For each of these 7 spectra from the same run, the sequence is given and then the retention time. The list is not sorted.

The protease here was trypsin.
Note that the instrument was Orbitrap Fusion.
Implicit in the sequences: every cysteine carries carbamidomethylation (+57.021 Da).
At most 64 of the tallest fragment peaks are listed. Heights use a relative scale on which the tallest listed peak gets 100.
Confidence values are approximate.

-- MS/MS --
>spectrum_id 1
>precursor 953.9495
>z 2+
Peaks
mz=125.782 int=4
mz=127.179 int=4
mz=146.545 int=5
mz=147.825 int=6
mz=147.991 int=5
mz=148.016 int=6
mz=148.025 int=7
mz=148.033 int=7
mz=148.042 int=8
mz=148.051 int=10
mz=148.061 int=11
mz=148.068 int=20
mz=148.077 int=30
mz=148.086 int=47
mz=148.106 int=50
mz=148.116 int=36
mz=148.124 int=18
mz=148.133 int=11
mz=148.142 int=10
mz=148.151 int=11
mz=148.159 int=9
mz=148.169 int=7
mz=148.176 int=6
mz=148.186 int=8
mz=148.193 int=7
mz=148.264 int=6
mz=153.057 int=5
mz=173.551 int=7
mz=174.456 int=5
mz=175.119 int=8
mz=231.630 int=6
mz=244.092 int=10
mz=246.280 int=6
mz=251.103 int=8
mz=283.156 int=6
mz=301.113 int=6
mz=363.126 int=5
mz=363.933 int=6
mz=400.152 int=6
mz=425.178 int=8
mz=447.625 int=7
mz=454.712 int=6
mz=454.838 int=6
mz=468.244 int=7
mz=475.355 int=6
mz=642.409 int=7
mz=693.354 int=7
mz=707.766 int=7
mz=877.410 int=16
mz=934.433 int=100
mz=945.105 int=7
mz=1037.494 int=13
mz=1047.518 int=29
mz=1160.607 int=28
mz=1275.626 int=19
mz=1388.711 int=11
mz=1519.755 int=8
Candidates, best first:
1. DQGSMLDLIGGGSQQSASR	almost certain
Fragment matches: 175.119 (y(1)), 244.092 (b(2)), 301.113 (b(3)), 877.410 (y(9)), 934.433 (y(10)), 1047.518 (y(11)), 1160.607 (y(12)), 1275.626 (y(13)), 1388.711 (y(14)), 1519.755 (y(15))
RT (min): 47.2

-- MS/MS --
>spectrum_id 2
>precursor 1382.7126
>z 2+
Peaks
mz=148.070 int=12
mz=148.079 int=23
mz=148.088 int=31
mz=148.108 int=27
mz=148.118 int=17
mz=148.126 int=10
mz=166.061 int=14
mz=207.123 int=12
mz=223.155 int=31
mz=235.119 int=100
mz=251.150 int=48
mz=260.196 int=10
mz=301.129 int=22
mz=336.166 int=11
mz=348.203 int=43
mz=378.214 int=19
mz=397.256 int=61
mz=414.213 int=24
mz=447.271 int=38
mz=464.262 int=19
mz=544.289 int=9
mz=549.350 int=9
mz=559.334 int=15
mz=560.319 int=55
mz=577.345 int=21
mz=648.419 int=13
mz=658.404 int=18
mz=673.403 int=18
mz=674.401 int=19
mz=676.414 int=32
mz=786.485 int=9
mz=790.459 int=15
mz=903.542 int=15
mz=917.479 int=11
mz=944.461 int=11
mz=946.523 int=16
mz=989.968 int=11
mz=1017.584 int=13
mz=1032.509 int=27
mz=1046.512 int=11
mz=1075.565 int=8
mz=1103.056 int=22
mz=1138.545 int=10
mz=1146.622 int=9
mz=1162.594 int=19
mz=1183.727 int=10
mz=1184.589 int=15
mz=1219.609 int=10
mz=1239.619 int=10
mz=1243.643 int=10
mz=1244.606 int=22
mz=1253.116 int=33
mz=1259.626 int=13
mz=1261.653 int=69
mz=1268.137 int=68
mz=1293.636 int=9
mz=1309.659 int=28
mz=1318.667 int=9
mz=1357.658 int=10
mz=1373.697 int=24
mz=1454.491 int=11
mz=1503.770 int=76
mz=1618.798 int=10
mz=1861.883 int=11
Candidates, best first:
1. KTPHLVNLNEDPLMSECLLYHIK	almost certain
Fragment matches: 207.123 (PH-CO internal), 223.155 (HL-CO internal), 235.119 (PH internal), 251.150 (HL internal), 260.196 (y(2)), 301.129 (YH internal), 336.166 (TPH internal), 348.203 (PHL internal), 397.256 (y(3)), 414.213 (LYH internal), 447.271 (PHLV internal), 464.262 (b(4)), 549.350 (a(5)), 559.334 (b(5)-H2O), 560.319 (y(4)), 577.345 (b(5)), 648.419 (a(6)), 658.404 (b(6)-H2O), 673.403 (y(5)), 674.401 (PHLVNL internal), 676.414 (b(6)), 786.485 (y(6)), 790.459 (b(7)), 903.542 (b(8)), 946.523 (y(7)), 989.968 (b(17)²⁺), 1017.584 (b(9)), 1046.512 (b(18)²⁺), 1075.565 (y(8)), 1103.056 (b(19)²⁺), 1146.622 (b(10)), 1162.594 (y(9)), 1184.589 (b(20)²⁺), 1219.609 (y(20)²⁺), 1243.643 (b(11)-H2O), 1253.116 (b(21)²⁺), 1259.626 (y(21)-NH3²⁺), 1261.653 (b(11)), 1268.137 (y(21)²⁺), 1293.636 (y(10)), 1309.659 (b(22)²⁺), 1318.667 (y(22)²⁺), 1373.697 (precursor-H2O²⁺), 1503.770 (y(12)), 1618.798 (y(13)), 1861.883 (y(15))
RT (min): 39.4

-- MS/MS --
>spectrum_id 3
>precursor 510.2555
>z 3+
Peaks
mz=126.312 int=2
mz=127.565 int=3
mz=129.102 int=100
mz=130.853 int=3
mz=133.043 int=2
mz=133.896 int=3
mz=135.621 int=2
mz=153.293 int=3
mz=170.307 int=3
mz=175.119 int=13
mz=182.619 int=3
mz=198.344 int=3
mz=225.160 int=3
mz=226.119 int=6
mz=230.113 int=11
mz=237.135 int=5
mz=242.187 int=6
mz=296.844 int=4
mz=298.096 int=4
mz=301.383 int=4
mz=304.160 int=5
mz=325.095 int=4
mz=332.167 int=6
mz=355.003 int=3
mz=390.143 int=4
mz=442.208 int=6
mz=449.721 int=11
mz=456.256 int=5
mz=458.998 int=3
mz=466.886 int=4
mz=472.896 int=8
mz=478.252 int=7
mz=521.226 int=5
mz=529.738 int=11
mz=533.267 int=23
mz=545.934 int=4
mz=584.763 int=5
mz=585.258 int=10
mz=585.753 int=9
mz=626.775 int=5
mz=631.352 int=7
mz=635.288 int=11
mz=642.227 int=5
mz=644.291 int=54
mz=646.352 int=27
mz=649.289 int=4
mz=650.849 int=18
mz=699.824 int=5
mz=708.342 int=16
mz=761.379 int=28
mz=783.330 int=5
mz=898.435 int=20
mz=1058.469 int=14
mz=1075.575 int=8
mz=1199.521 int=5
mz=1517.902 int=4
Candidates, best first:
1. LKTQCHDLTQER	almost certain
Fragment matches: 133.043 (imm. C(cam)), 175.119 (y(1)), 225.160 (b(2)-NH3), 230.113 (TQ internal), 242.187 (b(2)), 298.096 (CH internal), 304.160 (y(2)), 390.143 (TQC internal), 442.208 (b(7)²⁺), 449.721 (y(7)²⁺), 521.226 (y(8)-NH3²⁺), 529.738 (y(8)²⁺), 533.267 (y(4)), 584.763 (y(9)-H2O²⁺), 585.258 (y(9)-NH3²⁺), 635.288 (y(10)-H2O²⁺), 644.291 (y(10)²⁺), 646.352 (y(5)), 699.824 (y(11)-NH3²⁺), 708.342 (y(11)²⁺), 761.379 (y(6)), 898.435 (y(7)), 1058.469 (y(8))
RT (min): 23.4

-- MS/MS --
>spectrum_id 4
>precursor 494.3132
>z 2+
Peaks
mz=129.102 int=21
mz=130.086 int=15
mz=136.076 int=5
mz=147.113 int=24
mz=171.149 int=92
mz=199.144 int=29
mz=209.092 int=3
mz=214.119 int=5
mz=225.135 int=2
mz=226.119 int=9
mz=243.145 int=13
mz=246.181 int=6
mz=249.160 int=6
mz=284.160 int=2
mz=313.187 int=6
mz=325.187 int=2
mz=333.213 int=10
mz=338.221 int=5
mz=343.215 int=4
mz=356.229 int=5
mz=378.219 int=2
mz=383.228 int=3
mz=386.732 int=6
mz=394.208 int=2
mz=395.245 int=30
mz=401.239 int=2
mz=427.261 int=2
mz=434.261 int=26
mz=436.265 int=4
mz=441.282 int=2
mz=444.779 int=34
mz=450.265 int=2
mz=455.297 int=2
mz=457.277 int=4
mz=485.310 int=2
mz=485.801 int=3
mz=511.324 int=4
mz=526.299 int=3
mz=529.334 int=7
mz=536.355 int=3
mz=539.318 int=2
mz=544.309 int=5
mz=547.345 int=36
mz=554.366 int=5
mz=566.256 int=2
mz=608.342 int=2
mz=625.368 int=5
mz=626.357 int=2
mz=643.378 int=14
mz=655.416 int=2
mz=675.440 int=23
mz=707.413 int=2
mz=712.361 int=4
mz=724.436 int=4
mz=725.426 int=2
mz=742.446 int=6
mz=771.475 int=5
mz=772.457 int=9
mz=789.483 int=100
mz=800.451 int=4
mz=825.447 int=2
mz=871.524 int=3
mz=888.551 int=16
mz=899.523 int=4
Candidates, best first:
1. VVNKLTSVK	almost certain
Fragment matches: 129.102 (y(1)-H2O), 130.086 (y(1)-NH3), 147.113 (y(1)), 171.149 (a(2)), 199.144 (b(2)), 214.119 (VN internal), 243.145 (NK internal), 246.181 (y(2)), 313.187 (b(3)), 333.213 (y(3)), 338.221 (y(6)²⁺), 356.229 (NKL internal), 386.732 (y(7)-NH3²⁺), 395.245 (y(7)²⁺), 401.239 (LTSV internal), 434.261 (y(4)), 436.265 (y(8)-NH3²⁺), 441.282 (b(4)), 444.779 (y(8)²⁺), 455.297 (VNKL internal), 457.277 (NKLT internal), 485.310 (precursor-H2O²⁺), 485.801 (precursor-NH3²⁺), 529.334 (y(5)-H2O), 536.355 (b(5)-H2O), 547.345 (y(5)), 554.366 (b(5)), 655.416 (b(6)), 675.440 (y(6)), 724.436 (b(7)-H2O), 725.426 (b(7)-NH3), 742.446 (b(7)), 771.475 (y(7)-H2O), 772.457 (y(7)-NH3), 789.483 (y(7)), 871.524 (y(8)-NH3), 888.551 (y(8))
RT (min): 24.4

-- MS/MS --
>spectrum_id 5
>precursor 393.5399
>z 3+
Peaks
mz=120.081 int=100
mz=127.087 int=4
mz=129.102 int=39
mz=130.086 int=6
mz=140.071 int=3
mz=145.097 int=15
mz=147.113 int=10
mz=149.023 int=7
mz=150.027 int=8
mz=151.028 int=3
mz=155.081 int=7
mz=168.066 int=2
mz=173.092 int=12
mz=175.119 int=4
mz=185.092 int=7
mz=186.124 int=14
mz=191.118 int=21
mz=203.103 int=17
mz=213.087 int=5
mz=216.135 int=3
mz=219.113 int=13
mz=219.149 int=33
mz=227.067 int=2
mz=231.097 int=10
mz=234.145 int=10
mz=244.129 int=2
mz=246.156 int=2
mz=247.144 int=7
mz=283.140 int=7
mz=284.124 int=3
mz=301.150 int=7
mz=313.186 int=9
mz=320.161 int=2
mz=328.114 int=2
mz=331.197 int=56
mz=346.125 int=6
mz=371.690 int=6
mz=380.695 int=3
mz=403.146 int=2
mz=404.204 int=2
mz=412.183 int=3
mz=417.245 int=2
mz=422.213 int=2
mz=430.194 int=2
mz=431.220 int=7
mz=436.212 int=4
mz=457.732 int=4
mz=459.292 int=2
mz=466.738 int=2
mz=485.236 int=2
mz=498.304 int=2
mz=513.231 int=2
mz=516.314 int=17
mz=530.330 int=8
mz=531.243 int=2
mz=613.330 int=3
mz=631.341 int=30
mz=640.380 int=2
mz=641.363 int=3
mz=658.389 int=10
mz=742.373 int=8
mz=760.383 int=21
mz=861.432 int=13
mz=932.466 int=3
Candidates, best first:
1. VFATEDGKPSK	almost certain
Fragment matches: 120.081 (imm. F), 129.102 (y(1)-H2O), 130.086 (y(1)-NH3), 145.097 (AT-CO internal), 147.113 (y(1)), 155.081 (AT-H2O internal), 173.092 (AT internal), 185.092 (PS internal), 186.124 (GK internal), 191.118 (FA-CO internal), 203.103 (TE-CO internal), 213.087 (TE-H2O internal), 216.135 (y(2)-H2O), 219.113 (FA internal), 219.149 (a(2)), 231.097 (TE internal), 234.145 (y(2)), 247.144 (b(2)), 301.150 (DGK internal), 313.186 (y(3)-H2O), 320.161 (FAT internal), 328.114 (TED-H2O internal), 331.197 (y(3)), 346.125 (TED internal), 371.690 (y(7)-H2O²⁺), 380.695 (y(7)²⁺), 403.146 (TEDG internal), 422.213 (y(8)-H2O²⁺), 430.194 (EDGK internal), 431.220 (y(8)²⁺), 457.732 (y(9)-H2O²⁺), 459.292 (y(4)), 466.738 (y(9)²⁺), 498.304 (y(5)-H2O), 516.314 (y(5)), 613.330 (y(6)-H2O), 631.341 (y(6)), 742.373 (y(7)-H2O), 760.383 (y(7)), 861.432 (y(8)), 932.466 (y(9))
RT (min): 23.7

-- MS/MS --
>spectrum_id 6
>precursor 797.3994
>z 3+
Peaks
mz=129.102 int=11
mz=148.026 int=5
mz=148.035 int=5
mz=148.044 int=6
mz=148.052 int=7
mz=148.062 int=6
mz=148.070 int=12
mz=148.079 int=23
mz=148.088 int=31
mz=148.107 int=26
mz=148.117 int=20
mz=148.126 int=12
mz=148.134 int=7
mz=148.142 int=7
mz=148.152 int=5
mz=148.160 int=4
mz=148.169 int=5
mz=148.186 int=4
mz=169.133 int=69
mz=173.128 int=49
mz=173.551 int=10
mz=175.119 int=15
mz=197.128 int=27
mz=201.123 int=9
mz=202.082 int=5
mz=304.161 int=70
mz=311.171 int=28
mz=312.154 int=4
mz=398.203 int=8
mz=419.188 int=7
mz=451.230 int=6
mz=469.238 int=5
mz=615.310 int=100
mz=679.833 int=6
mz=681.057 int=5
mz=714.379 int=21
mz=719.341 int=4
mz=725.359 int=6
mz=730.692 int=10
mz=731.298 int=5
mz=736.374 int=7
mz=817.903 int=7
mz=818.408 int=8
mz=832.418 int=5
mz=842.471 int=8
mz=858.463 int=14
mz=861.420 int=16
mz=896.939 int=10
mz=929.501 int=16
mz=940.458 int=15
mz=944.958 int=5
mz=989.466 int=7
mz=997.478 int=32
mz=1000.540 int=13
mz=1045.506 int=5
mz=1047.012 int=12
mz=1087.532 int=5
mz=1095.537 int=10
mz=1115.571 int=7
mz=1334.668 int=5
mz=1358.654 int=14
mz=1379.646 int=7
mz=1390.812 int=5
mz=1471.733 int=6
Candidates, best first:
1. SIPVNSASYLNEDASKVPVDER	almost certain
Fragment matches: 169.133 (PV-CO internal), 173.128 (a(2)), 175.119 (y(1)), 197.128 (PV internal), 201.123 (b(2)), 202.082 (NS internal), 304.161 (y(2)), 311.171 (PVN internal), 312.154 (PVD internal), 398.203 (PVNS internal), 419.188 (y(3)), 469.238 (PVNSA internal), 615.310 (y(5)), 679.833 (y(12)²⁺), 714.379 (y(6)), 730.692 (y(20)³⁺), 736.374 (y(13)²⁺), 817.903 (y(14)²⁺), 818.408 (y(14)²⁺+i), 842.471 (y(7)), 861.420 (y(15)²⁺), 896.939 (y(16)²⁺), 929.501 (y(8)), 940.458 (y(17)²⁺), 997.478 (y(18)²⁺), 1000.540 (y(9)), 1047.012 (y(19)²⁺), 1095.537 (y(20)²⁺), 1115.571 (y(10)), 1358.654 (y(12)), 1471.733 (y(13))
RT (min): 33.6

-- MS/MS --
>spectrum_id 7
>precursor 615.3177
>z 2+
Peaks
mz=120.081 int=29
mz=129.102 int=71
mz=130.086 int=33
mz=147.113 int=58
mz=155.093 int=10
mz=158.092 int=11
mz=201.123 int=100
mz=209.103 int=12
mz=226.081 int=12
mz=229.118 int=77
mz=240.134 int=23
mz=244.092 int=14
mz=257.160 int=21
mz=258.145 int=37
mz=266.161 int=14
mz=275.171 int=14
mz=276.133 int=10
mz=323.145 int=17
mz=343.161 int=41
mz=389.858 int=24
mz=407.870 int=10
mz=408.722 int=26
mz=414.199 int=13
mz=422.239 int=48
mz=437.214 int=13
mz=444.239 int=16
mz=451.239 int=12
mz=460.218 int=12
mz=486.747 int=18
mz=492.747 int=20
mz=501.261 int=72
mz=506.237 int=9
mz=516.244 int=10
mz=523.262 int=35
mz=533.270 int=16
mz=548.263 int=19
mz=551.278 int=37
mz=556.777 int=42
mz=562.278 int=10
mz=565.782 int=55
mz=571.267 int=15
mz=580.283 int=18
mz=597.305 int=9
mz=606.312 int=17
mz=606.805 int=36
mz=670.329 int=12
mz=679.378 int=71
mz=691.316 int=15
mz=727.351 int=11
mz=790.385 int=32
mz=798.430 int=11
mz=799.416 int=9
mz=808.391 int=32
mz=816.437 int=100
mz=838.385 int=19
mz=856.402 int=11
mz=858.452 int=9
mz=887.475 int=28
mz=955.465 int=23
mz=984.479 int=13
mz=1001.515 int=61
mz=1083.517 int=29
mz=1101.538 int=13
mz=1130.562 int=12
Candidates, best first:
1. VENAHKEFQK	almost certain
Fragment matches: 120.081 (imm. F), 129.102 (y(1)-H2O), 130.086 (y(1)-NH3), 147.113 (y(1)), 201.123 (a(2)), 209.103 (AH internal), 226.081 (EN-H2O internal), 229.118 (b(2)), 244.092 (EN internal), 257.160 (y(2)-H2O), 258.145 (y(2)-NH3), 266.161 (HK internal), 275.171 (y(2)), 276.133 (b(5)²⁺), 323.145 (NAH internal), 343.161 (b(3)), 408.722 (y(6)²⁺), 414.199 (b(4)), 422.239 (y(3)), 444.239 (y(7)²⁺), 451.239 (NAHK internal), 492.747 (y(8)-NH3²⁺), 501.261 (y(8)²⁺), 533.270 (y(4)-H2O), 551.278 (y(4)), 556.777 (y(9)-H2O²⁺), 565.782 (y(9)²⁺), 606.312 (precursor-H2O²⁺), 606.805 (precursor-NH3²⁺), 679.378 (y(5)), 790.385 (b(7)-H2O), 798.430 (y(6)-H2O), 799.416 (y(6)-NH3), 808.391 (b(7)), 816.437 (y(6)), 887.475 (y(7)), 955.465 (b(8)), 984.479 (y(8)-NH3), 1001.515 (y(8)), 1083.517 (b(9)), 1130.562 (y(9))
RT (min): 21.3